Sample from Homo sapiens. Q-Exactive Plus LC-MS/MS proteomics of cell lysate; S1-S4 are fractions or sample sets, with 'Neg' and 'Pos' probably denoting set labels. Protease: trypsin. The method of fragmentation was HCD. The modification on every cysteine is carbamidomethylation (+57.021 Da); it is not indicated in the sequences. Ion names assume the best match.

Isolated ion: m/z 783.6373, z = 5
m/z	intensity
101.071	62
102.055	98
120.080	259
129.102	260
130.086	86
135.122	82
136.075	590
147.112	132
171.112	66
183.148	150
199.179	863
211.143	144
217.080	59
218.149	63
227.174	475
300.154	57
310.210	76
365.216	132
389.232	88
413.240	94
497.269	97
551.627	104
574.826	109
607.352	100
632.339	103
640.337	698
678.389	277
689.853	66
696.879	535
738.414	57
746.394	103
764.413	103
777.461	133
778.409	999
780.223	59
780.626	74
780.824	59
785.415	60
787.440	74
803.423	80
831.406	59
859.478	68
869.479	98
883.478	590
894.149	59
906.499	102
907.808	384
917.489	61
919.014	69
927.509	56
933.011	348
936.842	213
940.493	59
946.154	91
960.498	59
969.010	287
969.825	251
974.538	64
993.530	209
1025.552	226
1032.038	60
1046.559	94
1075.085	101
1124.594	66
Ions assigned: y1 (147.112), y2 (218.149), y3 (365.216), y5 (607.352), y6 (678.389), y7 (777.461), y7++ (389.232), y8 (906.499), y9 (993.530), y9++ (497.269), y16++ (940.493), y17++ (969.010), y18++ (1025.552), y19++ (1075.085), y24+++ (917.489), b12++ (640.337), b13++ (696.879), b14++ (778.409), b15+++ (551.627), b16++ (883.478), b17++ (933.011), b24+++ (894.149), b25+++ (936.842), b26+++ (974.538), b28+++ (1046.559), y1-H2O (129.102), y1-NH3 (130.086), y17-NH3++ (960.498), b7-H2O (764.413), prec-NH3^5 (780.223), int GI (171.112), int PL-CO (183.148), int PL (211.143), int SE (217.080), int EVA (300.154), int PLV (310.210), imm Q (101.071), imm E (102.055), imm F (120.080), imm Y (136.075)
Candidate: [Acetyl]-ADAGIRRVVPSDLYPLVLGFLRDNQLSEVANKFAK (0.90)
Modified residues: acetylation on the N-terminus | Error: +7.3 ppm | Backbone bonds with an ion: 19 of 34 | Neutral mass: 3913.150 Da | Residues whose order the peaks leave open: A1-S11, F20-N24, N31-K32